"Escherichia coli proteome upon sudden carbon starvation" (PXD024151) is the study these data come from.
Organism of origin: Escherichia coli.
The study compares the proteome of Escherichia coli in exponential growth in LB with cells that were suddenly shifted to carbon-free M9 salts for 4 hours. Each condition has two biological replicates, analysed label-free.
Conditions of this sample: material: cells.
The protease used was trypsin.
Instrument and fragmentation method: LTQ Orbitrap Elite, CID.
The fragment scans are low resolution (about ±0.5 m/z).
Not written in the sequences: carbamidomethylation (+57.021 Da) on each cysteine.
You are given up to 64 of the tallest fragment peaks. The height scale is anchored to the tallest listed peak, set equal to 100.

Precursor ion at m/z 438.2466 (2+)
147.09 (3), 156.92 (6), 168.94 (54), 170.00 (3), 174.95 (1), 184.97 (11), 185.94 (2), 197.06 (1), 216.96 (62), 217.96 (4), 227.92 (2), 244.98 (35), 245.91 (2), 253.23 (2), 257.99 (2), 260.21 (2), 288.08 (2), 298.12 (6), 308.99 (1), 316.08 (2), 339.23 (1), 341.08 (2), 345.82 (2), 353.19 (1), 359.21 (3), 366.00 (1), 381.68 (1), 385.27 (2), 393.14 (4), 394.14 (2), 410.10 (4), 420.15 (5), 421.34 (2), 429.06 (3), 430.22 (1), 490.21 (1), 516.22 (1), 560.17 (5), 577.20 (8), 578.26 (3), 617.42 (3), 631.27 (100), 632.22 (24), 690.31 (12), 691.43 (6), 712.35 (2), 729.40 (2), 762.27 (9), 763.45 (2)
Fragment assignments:
y5 631.27
a2 216.96
b2 244.98
y5 isotope 632.22
y6 762.27
b3-H2O 298.12
y4 560.17
y1 147.09
y6 isotope 763.45
Hits:
1) LMANWLK (firm)
Calculated monoisotopic mass: 874.4735 Da; Mass error: +5.9 ppm; Explained intensity: 59%; Backbone bonds with an ion: 4 of 6; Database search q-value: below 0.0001; From protein: Phosphohistidine phosphatase SixA (sixA, P76502); Position in protein: 33-39